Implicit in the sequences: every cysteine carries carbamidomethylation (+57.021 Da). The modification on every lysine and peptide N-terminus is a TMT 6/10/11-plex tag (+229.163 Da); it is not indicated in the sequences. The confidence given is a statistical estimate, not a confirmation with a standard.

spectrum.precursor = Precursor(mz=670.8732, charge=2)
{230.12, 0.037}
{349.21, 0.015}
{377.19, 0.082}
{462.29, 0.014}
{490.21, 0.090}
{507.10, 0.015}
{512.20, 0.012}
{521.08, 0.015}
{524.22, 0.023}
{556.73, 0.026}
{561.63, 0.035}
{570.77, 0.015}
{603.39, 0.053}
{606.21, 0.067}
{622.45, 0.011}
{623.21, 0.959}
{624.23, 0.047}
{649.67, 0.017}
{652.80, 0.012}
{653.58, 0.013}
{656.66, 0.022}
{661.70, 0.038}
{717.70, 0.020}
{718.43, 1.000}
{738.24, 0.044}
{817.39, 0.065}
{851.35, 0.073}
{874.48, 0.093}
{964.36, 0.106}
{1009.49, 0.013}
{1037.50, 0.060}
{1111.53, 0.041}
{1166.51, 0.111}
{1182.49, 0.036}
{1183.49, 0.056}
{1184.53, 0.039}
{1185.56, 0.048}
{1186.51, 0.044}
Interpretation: FIIDVGYER (firm)
Chemical formula: C60[13C]4H98N13[15N]O17 | Calculated mass: 1339.7339 Da | Precursor mass error: -1.5 ppm | Bonds covered: 8 of 8 | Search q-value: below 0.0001 | Observed mass: 1339.732 Da
Ions assigned: 524.22: y4 | 623.21: y5 | 738.24: y6 | 851.35: y7 | 964.36: y8 | 377.19: b1 | 490.21: b2 | 603.39: b3 | 718.43: b4 | 817.39: b5 | 874.48: b6 | 1037.50: b7 | 1166.51: b8 | 606.21: y5-17 | 349.21: a1 | 462.29: a2 | 661.70: parent-18(2+) | 624.23: y5 iso1

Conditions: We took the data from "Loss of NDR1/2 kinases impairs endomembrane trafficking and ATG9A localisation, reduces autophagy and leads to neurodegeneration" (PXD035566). The sample was sourced from Mus musculus. Conditions of this sample: strain: C57BL/6J background; material: hippocampus; time: postnatal day 20; extract: total proteome (phospho-enrichment flow-through), high-pH reversed-phase fraction; tmt mix: 5 control and 5 Ndr1/2 double knockout hippocampi; fraction: high-pH fraction 4. Proteins were cut into peptides with trypsin. Acquired on Orbitrap Eclipse with CID. The fragment scans are low resolution (about ±0.5 m/z).